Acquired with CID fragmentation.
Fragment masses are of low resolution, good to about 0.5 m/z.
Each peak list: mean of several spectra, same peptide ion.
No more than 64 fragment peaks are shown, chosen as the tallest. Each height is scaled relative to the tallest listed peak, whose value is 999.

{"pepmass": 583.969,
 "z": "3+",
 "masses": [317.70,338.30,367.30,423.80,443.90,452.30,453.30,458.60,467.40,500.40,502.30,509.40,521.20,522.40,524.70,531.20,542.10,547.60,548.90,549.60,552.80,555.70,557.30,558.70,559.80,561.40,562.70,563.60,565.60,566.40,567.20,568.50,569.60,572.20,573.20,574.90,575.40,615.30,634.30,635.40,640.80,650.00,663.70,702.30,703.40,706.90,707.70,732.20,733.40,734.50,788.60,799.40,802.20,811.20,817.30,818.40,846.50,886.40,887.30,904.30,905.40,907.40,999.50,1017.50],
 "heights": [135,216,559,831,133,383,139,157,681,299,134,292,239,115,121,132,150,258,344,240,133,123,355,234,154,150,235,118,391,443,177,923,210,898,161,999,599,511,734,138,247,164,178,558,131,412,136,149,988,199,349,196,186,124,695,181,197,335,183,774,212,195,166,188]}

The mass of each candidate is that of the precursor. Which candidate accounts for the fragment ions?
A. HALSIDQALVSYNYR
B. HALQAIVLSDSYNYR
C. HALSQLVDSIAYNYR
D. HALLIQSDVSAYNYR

The answer is B, HALQAIVLSDSYNYR.

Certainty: 99%
Fragment assignments: b6++ 317.70, y2 338.30, b7++ 367.30, b8++ 423.80, y3 452.30, y3 iso1 453.30, b9++ 467.40, y8++ 509.40, b5 521.20, b10++ 524.70, y9++ 558.70, b11++ 568.50, y4 615.30, b6 634.30, b6 iso1 635.40, b12-H2O++ 640.80, b12++ 650.00, y5 702.30, y5 iso1 703.40, b13++ 706.90, b7 733.40, b7 iso1 734.50, b14++ 788.60, y6 817.30, y6 iso1 818.40, b8 846.50, y7 904.30, y7 iso1 905.40, y8 1017.50